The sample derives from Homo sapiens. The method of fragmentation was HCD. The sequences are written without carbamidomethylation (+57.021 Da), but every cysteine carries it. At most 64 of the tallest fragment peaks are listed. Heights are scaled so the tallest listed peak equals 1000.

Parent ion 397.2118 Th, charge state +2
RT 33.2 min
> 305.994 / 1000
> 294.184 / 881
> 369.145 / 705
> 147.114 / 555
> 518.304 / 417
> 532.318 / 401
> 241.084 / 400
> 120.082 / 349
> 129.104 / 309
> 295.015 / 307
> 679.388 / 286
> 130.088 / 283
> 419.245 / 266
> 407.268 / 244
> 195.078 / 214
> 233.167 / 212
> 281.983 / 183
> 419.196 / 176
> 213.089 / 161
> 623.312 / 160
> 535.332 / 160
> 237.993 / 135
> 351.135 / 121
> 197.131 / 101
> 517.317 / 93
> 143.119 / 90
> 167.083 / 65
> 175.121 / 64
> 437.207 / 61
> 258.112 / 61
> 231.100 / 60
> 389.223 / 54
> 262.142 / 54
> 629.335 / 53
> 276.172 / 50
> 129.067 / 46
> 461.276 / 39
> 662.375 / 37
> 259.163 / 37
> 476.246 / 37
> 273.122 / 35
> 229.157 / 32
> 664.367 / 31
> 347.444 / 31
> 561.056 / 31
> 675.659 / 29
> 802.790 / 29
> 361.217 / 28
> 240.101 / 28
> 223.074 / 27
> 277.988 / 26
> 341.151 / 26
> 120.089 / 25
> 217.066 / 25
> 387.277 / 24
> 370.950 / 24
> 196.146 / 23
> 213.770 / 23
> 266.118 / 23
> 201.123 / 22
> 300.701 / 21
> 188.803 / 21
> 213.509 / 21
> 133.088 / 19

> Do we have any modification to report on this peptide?
None to report.

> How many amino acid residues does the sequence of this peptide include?
Residues: 6.

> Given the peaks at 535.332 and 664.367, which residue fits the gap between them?
The gap is 129.035, which matches glutamate (E), residue mass 129.043.

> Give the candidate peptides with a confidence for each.
EEQLFK, 0.99

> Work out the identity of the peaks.
120.082  immonium F
129.104  y1-H2O
130.088  y1-NH3
147.114  y1
231.100  a2
240.101  internal-EQ-H2O
241.084  b2-H2O
258.112  internal-EQ
276.172  y2-H2O
294.184  y2
369.145  b3-H2O
389.223  internal-QLF
407.268  y3
517.317  y4-H2O
518.304  y4-NH3
535.332  y4
664.367  y5

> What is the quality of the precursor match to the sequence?
Computed m/z 397.2082, giving +9.2 ppm error.

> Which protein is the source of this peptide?
Splicing factor ESS-2 homolog (ESS2, Q96DF8), residues 234 to 239 (not unique: other genes encoding it, 3).

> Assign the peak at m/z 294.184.
For m/z 294.184, the assignment is y2: the last 2 residues (FK), charge 1+.

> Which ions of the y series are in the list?
y1, y2, y3, y4 and y5.